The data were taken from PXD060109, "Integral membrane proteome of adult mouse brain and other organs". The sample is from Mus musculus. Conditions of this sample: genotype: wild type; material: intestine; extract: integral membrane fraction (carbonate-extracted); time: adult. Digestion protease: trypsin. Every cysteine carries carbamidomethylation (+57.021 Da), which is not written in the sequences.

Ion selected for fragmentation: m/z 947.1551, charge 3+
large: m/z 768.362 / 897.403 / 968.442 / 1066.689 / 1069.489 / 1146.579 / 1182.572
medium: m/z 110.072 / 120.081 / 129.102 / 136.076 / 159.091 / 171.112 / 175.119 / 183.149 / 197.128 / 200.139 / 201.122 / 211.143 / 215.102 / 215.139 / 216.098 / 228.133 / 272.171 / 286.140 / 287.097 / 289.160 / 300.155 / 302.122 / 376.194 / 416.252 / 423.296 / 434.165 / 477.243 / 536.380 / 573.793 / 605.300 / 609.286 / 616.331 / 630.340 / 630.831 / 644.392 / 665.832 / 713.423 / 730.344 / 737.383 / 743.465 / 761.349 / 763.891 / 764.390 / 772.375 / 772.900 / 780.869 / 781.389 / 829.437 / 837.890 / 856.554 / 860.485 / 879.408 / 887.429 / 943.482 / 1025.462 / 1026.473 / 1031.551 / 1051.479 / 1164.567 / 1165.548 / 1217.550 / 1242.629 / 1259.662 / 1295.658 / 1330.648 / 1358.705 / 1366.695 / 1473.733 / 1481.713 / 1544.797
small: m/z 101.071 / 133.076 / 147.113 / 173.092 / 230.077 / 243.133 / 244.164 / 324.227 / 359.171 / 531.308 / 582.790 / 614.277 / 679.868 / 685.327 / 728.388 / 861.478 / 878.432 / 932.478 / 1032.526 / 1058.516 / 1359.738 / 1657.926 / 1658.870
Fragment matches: y1 +R 175.12, y2 +N 289.16, y3 +S 376.19, y4 +T 477.24, y5 +Q 605.30, y6 +Y 768.36, y7 +E 897.40, y8 +A 968.44, y9 +T 1069.49, y10 +L 1182.57, y11 +L 1295.66, y12 +A 1366.70, y13 +D 1481.71, b4 416.25, b7 +PSL 713.42, b8 +F 860.49, b10 +GN 1031.55, b11 +D 1146.58, b11(2+) 573.79, b12 +I 1259.66, b12(2+) 630.34, b13(2+) +V 679.87, b14(2+) +D 737.38, b15 +A 1544.80, b15(2+) 772.90, b16(2+) +L 829.44, y3-17 359.17, y9-18 1051.48, y10-18 1164.57, y10-17 1165.55, y10-18(2+) 582.79, b12-17 1242.63, b15-18(2+) 763.89, b15-17(2+) 764.39, TA internal 173.09, LT-18 internal 197.13, LS internal 201.12, VD internal 215.10, LT internal 215.14, ND internal 230.08, VDA internal 286.14, GND internal 287.10, DAL internal 300.16, FGND internal 434.17, Imm-Q 101.07, Imm-F 120.08, Imm-Y 136.08
Call: KLSSPSLFGNDIVDALLTAEYQTSNR
Estimated probability: 99%
Modifications: none
Calculated mass: 2838.4400 Da
Precursor error: +1.2 ppm
Intensity explained: 69%
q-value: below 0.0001
Organism: Mus musculus
Measured neutral mass: 2838.443 Da